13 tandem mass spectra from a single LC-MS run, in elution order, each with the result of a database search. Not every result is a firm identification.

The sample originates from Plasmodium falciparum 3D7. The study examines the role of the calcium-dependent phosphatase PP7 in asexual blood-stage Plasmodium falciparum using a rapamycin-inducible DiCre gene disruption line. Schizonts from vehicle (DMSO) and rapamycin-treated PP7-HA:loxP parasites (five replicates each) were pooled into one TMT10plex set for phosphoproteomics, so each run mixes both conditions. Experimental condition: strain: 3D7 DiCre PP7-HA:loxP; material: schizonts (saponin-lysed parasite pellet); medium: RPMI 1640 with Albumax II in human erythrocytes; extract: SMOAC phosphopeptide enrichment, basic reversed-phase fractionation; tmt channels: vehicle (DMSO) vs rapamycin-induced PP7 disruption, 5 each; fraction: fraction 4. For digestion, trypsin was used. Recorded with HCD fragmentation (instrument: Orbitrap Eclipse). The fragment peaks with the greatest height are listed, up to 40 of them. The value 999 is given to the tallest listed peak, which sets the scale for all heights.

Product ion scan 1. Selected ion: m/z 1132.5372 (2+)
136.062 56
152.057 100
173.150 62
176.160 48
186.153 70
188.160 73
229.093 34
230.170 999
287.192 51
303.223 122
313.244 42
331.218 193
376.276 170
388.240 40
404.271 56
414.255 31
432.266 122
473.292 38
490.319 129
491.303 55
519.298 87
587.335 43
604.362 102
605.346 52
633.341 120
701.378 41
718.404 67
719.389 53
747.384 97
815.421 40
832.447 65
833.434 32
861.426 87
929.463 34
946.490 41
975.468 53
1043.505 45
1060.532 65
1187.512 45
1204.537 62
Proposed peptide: [+229.1629]-TTSNNNNNDNNNNNNK[+229.1629] (0.99)
Organism: Plasmodium falciparum
Fragment matches:
m/z 229.093: NN internal
m/z 230.170: whole tag
m/z 303.223: a1
m/z 331.218: b1
m/z 376.276: y1
m/z 404.271: a2
m/z 414.255: b2-H2O
m/z 432.266: b2
m/z 473.292: y2-NH3
m/z 490.319: y2
m/z 491.303: a3
m/z 519.298: b3
m/z 587.335: y3-NH3
m/z 604.362: y3
m/z 605.346: a4
m/z 633.341: b4
m/z 701.378: y4-NH3
m/z 718.404: y4
m/z 719.389: a5
m/z 747.384: b5
m/z 815.421: y5-NH3
m/z 832.447: y5
m/z 833.434: a6
m/z 861.426: b6
m/z 929.463: y6-NH3
m/z 946.490: y6
m/z 975.468: b7
m/z 1043.505: y7-NH3
m/z 1060.532: y7
m/z 1187.512: b9-NH3
m/z 1204.537: b9

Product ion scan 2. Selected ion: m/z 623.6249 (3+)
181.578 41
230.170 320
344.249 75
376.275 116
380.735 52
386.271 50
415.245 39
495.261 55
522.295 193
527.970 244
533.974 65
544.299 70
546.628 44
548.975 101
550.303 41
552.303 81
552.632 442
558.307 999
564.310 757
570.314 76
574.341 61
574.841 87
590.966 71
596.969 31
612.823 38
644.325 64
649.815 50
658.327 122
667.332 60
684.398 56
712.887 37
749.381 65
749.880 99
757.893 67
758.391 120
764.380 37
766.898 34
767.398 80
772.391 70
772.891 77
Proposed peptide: [+229.1629]-RS[+79.9663]QTC[+57.0215]S[+79.9663]NNRK[+229.1629] (0.60); alternatively [+229.1629]-RSQT[+79.9663]C[+57.0215]S[+79.9663]NNRK[+229.1629] (0.30)
The site of the modification is ambiguous.
Organism: Plasmodium falciparum
Fragment matches (first sequence):
m/z 230.170: whole tag
m/z 376.275: y1
m/z 380.735: y4++
m/z 386.271: b1
m/z 415.245: y5-H3PO4++
m/z 495.261: y6-H3PO4++
m/z 590.966: precursor-H3PO4+++
m/z 684.398: b4-H3PO4
m/z 764.380: b4-H2O

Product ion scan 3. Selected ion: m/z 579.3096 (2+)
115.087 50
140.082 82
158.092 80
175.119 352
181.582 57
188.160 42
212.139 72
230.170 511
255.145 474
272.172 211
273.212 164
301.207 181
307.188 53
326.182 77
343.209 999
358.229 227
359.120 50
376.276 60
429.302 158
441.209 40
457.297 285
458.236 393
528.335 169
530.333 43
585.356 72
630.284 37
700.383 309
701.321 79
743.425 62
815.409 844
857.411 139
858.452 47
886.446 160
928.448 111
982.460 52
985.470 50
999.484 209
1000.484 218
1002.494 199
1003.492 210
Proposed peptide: [+229.1629]-AGVAGDDAPR (0.99)
Organism: Plasmodium falciparum
Fragment matches:
m/z 158.092: y1-NH3
m/z 175.119: y1
m/z 230.170: whole tag
m/z 255.145: y2-NH3
m/z 272.172: y2
m/z 273.212: a1
m/z 301.207: b1
m/z 326.182: y3-NH3
m/z 343.209: y3
m/z 358.229: b2
m/z 359.120: AGDD internal
m/z 429.302: a3
m/z 441.209: y4-NH3
m/z 457.297: b3
m/z 458.236: y4
m/z 528.335: b4
m/z 585.356: b5
m/z 630.284: y6
m/z 700.383: b6
m/z 701.321: y7
m/z 815.409: b7
m/z 857.411: y9
m/z 858.452: a8
m/z 886.446: b8

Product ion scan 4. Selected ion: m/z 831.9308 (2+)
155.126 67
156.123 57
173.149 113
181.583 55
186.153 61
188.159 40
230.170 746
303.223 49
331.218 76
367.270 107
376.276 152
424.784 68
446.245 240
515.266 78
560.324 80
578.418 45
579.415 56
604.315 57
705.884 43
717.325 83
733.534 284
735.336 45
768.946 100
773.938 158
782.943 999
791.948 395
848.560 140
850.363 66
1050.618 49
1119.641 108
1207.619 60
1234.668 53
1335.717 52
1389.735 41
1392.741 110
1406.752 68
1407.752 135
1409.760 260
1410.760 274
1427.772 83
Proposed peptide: [+229.1629]-TDS[+79.9663]SDDK[+229.1629]K[+229.1629] (0.98)
Organism: Plasmodium falciparum
Fragment matches:
m/z 230.170: whole tag
m/z 303.223: a1
m/z 331.218: b1
m/z 376.276: y1
m/z 446.245: b2
m/z 515.266: b3-H3PO4
m/z 560.324: y6-H3PO4++
m/z 717.325: b5-H3PO4
m/z 733.534: y2
m/z 782.943: precursor-H3PO4++
m/z 848.560: y3
m/z 1050.618: y5
m/z 1119.641: y6-H3PO4
m/z 1234.668: y7-H3PO4

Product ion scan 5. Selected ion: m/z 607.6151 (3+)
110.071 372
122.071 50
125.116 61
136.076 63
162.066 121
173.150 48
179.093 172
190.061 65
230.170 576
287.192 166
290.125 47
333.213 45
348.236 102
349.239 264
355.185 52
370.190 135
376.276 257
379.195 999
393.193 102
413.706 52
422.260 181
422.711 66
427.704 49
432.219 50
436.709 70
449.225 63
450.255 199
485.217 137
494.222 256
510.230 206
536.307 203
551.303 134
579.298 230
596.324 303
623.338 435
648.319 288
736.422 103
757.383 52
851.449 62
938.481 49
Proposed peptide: [+229.1629]-GYES[+79.9663]HSDISC[+57.0215]K[+229.1629] (0.99)
Organism: Plasmodium falciparum
Fragment matches:
m/z 110.071: immonium H
m/z 136.076: immonium Y
m/z 230.170: whole tag
m/z 287.192: b1
m/z 376.276: y1
m/z 393.193: b5-H3PO4++
m/z 422.260: a2
m/z 436.709: b6-H3PO4++
m/z 450.255: b2
m/z 494.222: b7-H3PO4++
m/z 536.307: y2
m/z 551.303: a3
m/z 579.298: b3
m/z 623.338: y3
m/z 648.319: b4-H3PO4
m/z 736.422: y4
m/z 851.449: y5
m/z 938.481: y6

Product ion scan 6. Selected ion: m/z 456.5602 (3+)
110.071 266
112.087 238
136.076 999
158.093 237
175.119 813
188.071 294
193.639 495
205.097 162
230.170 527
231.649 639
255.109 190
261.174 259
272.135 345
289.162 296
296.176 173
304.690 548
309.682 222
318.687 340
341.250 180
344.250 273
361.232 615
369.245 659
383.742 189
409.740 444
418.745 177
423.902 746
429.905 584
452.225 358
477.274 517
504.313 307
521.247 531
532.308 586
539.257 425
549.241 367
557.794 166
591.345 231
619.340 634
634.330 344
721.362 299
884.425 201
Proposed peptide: [+229.1629]-RYSIS[+79.9663]YNR (0.95)
Organism: Plasmodium falciparum
Fragment matches:
m/z 112.087: immonium R-NH3
m/z 136.076: immonium Y
m/z 158.093: y1-NH3
m/z 175.119: y1
m/z 193.639: b1++
m/z 230.170: whole tag
m/z 272.135: y2-NH3
m/z 289.162: y2
m/z 309.682: b3-H2O++
m/z 318.687: b3++
m/z 409.740: b5-H3PO4++
m/z 423.902: precursor-H3PO4+++
m/z 452.225: y3
m/z 521.247: y4-H3PO4
m/z 532.308: b2-NH3
m/z 619.340: b3-NH3
m/z 634.330: y5-H3PO4
m/z 721.362: y6-H3PO4
m/z 884.425: y7-H3PO4

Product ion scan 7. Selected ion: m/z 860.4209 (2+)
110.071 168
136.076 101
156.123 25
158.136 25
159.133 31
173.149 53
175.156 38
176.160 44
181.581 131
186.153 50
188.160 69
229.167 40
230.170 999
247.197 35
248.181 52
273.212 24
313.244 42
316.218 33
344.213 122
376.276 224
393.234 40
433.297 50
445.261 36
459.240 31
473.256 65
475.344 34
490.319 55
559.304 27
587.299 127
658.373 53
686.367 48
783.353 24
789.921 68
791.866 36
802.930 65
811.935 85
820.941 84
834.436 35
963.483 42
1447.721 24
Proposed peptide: [+229.1629]-NENVFEGTS[+79.9663]GK[+229.1629] (0.55); alternatively [+229.1629]-NENVFEGT[+79.9663]SGK[+229.1629] (0.40)
The site of the modification is ambiguous.
Organism: Plasmodium falciparum
Fragment matches (first sequence):
m/z 230.170: whole tag
m/z 316.218: a1
m/z 344.213: b1
m/z 376.276: y1
m/z 433.297: y2
m/z 445.261: a2
m/z 473.256: b2
m/z 559.304: a3
m/z 587.299: b3
m/z 658.373: a4
m/z 686.367: b4

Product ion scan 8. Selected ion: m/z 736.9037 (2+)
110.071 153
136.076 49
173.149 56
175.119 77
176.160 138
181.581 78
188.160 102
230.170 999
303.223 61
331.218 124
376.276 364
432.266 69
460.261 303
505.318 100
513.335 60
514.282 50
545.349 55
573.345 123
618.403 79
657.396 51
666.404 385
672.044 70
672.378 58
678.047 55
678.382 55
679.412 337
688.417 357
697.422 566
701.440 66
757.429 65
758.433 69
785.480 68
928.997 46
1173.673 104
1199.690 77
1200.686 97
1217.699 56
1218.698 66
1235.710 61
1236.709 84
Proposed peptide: [+229.1629]-TEITT[+79.9663]LEK[+229.1629] (0.85); alternatively [+229.1629]-TEIT[+79.9663]TLEK[+229.1629] (0.15)
The site of the modification is ambiguous.
Organism: Plasmodium falciparum
Fragment matches (first sequence):
m/z 230.170: whole tag
m/z 303.223: a1
m/z 331.218: b1
m/z 376.276: y1
m/z 432.266: a2
m/z 460.261: b2
m/z 505.318: y2
m/z 545.349: a3
m/z 573.345: b3
m/z 618.403: y3
m/z 701.440: y4-H3PO4
m/z 757.429: b5-H3PO4

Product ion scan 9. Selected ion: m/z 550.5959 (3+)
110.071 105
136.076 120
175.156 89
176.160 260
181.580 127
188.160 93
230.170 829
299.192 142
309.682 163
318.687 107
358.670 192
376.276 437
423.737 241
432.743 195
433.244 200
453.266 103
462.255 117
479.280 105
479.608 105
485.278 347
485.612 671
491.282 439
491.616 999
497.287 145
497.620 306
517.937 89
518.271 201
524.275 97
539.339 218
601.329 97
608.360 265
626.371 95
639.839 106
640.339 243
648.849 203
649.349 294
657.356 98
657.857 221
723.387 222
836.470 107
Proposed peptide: [+229.1629]-S[+79.9663]YRLDS[+79.9663]YK[+229.1629] (0.98)
Organism: Plasmodium falciparum
Fragment matches:
m/z 136.076: immonium Y
m/z 230.170: whole tag
m/z 309.682: b3-H3PO4++
m/z 358.670: b3++
m/z 376.276: y1
m/z 423.737: b5-H3PO4++
m/z 462.255: b2-H3PO4
m/z 517.937: precursor-H3PO4+++
m/z 539.339: y2
m/z 608.360: y3-H3PO4
m/z 723.387: y4-H3PO4
m/z 836.470: y5-H3PO4

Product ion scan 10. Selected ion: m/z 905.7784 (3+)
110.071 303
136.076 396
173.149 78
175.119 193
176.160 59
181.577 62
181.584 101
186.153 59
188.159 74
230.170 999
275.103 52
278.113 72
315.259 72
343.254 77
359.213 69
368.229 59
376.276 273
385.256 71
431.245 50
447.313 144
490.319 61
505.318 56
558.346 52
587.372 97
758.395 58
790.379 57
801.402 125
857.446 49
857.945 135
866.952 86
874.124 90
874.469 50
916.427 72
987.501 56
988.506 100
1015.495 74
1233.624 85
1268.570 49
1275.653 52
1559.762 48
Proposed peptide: [+229.1629]-EVSRETISTES[+79.9663]TVTQNVC[+57.0215]PLR (0.20); alternatively [+229.1629]-EVSRETISTEST[+79.9663]VTQNVC[+57.0215]PLR (0.15); alternatively [+229.1629]-EVSRETIS[+79.9663]TESTVTQNVC[+57.0215]PLR (0.15); alternatively [+229.1629]-EVS[+79.9663]RETISTESTVTQNVC[+57.0215]PLR (0.15)
The site of the modification is ambiguous.
Fragment matches (first sequence):
m/z 175.119: y1
m/z 230.170: whole tag
m/z 359.213: b1
m/z 368.229: y3-NH3
m/z 385.256: y3
m/z 758.395: y6
m/z 987.501: y8

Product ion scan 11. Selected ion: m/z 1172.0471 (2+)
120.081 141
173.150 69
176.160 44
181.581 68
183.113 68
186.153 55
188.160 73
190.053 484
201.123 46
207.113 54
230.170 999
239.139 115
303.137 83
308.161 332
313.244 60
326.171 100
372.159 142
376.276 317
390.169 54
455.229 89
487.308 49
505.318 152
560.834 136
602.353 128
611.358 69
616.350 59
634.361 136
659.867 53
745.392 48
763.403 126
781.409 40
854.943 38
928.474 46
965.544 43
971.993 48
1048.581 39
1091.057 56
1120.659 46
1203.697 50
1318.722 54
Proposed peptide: [+42.0106]-M[+15.9949]ISFFNEDT[+79.9663]K[+229.1629]EEEK[+229.1629] (0.99)
Organism: Plasmodium falciparum
Fragment matches:
m/z 120.081: immonium F
m/z 183.113: IS-H2O internal
m/z 190.053: b1
m/z 201.123: IS internal
m/z 230.170: whole tag
m/z 239.139: b2-CH4SO
m/z 303.137: b2
m/z 326.171: b3-CH4SO
m/z 372.159: b3-H2O
m/z 376.276: y1
m/z 390.169: b3
m/z 487.308: y2-H2O
m/z 505.318: y2
m/z 616.350: y3-H2O
m/z 634.361: y3
m/z 659.867: y7-H3PO4++
m/z 745.392: y4-H2O
m/z 763.403: y4
m/z 781.409: y9-H3PO4++
m/z 854.943: y10-H3PO4++
m/z 928.474: y11-H3PO4++
m/z 971.993: y12-H3PO4++
m/z 1120.659: y5
m/z 1203.697: y6-H3PO4
m/z 1318.722: y7-H3PO4

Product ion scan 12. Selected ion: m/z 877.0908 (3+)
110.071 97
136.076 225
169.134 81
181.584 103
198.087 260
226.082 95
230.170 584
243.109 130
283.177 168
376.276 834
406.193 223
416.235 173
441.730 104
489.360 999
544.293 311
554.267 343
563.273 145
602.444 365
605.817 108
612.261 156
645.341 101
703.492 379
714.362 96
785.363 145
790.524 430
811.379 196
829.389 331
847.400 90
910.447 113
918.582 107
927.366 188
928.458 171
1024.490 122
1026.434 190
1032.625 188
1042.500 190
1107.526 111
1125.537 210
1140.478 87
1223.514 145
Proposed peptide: [+229.1629]-GEQTS[+79.9663]DVNT[+79.9663]LYNQSTILK[+229.1629] (0.90); alternatively [+229.1629]-GEQTS[+79.9663]DVNTLY[+79.9663]NQSTILK[+229.1629] (0.05)
The site of the modification is ambiguous.
Organism: Plasmodium falciparum
Fragment matches (first sequence):
m/z 136.076: immonium Y
m/z 230.170: whole tag
m/z 243.109: NQ internal
m/z 376.276: y1
m/z 416.235: b2
m/z 489.360: y2
m/z 544.293: b3
m/z 602.444: y3
m/z 645.341: b4
m/z 703.492: y4
m/z 714.362: b5-H3PO4
m/z 790.524: y5
m/z 829.389: b6-H3PO4
m/z 918.582: y6
m/z 927.366: b6
m/z 928.458: b7-H3PO4
m/z 1026.434: b7
m/z 1032.625: y7
m/z 1042.500: b8-H3PO4
m/z 1107.526: y16++
m/z 1140.478: b8
m/z 1223.514: b9-H3PO4

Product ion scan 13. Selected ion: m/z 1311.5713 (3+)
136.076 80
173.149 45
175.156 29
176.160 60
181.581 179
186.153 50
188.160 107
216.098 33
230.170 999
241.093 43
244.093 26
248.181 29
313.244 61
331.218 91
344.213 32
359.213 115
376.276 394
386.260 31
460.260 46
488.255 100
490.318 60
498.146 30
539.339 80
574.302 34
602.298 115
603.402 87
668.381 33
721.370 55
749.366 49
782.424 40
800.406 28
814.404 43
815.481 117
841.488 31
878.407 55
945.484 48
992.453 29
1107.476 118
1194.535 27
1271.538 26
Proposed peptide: [+229.1629]-EENFENDYK[+229.1629]Y[+79.9663]VSSEDDIY[+79.9663]EYNEYK[+229.1629] (0.25); alternatively [+229.1629]-EENFENDYK[+229.1629]YVS[+79.9663]SEDDIY[+79.9663]EYNEYK[+229.1629] (0.20); alternatively [+229.1629]-EENFENDYK[+229.1629]YVSS[+79.9663]EDDIY[+79.9663]EYNEYK[+229.1629] (0.20); alternatively [+229.1629]-EENFENDYK[+229.1629]YVS[+79.9663]S[+79.9663]EDDIYEYNEYK[+229.1629] (0.15)
The site of the modification is ambiguous.
Fragment matches (first sequence):
m/z 136.076: immonium Y
m/z 216.098: EN-CO internal
m/z 230.170: whole tag
m/z 244.093: EN internal
m/z 331.218: a1
m/z 359.213: b1
m/z 376.276: y1
m/z 460.260: a2
m/z 488.255: b2
m/z 539.339: y2
m/z 574.302: a3
m/z 602.298: b3
m/z 668.381: y3
m/z 721.370: a4
m/z 749.366: b4
m/z 782.424: y4
m/z 814.404: b9++
m/z 878.407: b5
m/z 945.484: y5
m/z 992.453: b6
m/z 1107.476: b7